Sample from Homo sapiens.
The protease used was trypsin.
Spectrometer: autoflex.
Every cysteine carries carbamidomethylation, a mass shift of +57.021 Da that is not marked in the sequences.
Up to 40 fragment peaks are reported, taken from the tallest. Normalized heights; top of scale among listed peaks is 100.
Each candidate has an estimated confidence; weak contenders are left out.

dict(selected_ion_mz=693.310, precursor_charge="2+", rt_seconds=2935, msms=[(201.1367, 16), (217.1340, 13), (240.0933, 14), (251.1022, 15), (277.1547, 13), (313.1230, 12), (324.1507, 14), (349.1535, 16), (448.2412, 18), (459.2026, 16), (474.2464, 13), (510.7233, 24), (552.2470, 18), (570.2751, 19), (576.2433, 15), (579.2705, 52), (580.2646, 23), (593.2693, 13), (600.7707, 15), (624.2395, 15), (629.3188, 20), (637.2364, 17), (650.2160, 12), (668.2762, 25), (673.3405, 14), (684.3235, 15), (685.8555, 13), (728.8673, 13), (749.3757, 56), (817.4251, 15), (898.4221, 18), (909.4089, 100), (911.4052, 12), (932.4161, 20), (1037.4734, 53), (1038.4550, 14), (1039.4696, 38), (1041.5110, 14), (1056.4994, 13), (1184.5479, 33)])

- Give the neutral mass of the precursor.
  That works out to 1384.605 Da: (m/z − 1.00728) × 2.

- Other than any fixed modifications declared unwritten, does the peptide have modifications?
  None to report.

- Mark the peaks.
  909.4089  y7+
749.3757  y6+
1037.4734  y8+
579.2705  y4+
1184.5479  y9+
510.7233  y8-NH3++
448.2412  y3+
637.2364  b5+
349.1535  b3+
459.2026  b4-H2O+

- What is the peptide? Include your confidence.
  NSFQCGIMCLR 0.99

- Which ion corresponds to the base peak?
  m/z 909.4089 represents y7+, namely the last 7 residues (CGIMCLR), charge 1+.

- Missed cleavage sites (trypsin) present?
  None present.

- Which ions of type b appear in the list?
  b3 and b5.

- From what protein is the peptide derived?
  Liprin-alpha-1 (PPFIA1, Q13136), residues 1015 to 1025.